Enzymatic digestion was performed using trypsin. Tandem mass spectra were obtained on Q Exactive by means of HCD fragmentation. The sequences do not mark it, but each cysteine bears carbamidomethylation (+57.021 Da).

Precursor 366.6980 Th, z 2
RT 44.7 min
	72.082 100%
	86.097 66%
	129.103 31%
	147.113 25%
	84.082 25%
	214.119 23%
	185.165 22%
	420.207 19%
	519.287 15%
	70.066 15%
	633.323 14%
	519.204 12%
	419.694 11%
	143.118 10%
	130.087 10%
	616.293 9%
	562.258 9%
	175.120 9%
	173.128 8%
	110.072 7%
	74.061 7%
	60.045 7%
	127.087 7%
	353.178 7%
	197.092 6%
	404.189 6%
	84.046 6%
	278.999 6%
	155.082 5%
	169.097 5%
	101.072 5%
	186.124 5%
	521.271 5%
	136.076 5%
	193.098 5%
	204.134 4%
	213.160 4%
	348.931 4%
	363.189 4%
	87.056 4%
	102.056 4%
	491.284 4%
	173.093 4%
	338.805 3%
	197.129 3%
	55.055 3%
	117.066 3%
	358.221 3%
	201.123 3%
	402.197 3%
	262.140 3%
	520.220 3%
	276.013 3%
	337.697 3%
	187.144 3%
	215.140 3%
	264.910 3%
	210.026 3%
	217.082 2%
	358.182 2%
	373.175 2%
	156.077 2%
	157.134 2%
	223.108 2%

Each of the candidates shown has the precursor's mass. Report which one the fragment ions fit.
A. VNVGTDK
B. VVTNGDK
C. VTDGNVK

VNVGTDK, choice A. Matched b and y ions by option: 6 for A, 3 for B and 4 for C.

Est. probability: 0.99
Explained peaks:
y1 147.11
y2 262.14
y3 363.19
y4 420.21
y6 633.32
b2 214.12
y1-H2O 129.10
y1-NH3 130.09
y4-H2O 402.20
y6-NH3 616.29
b2-NH3 197.09
b4-NH3 353.18
a2 186.12
parent-NH3^2+ 358.18
int. VGTD 373.18
imm V 72.08
imm T 74.06
imm K-NH3 84.08
imm N 87.06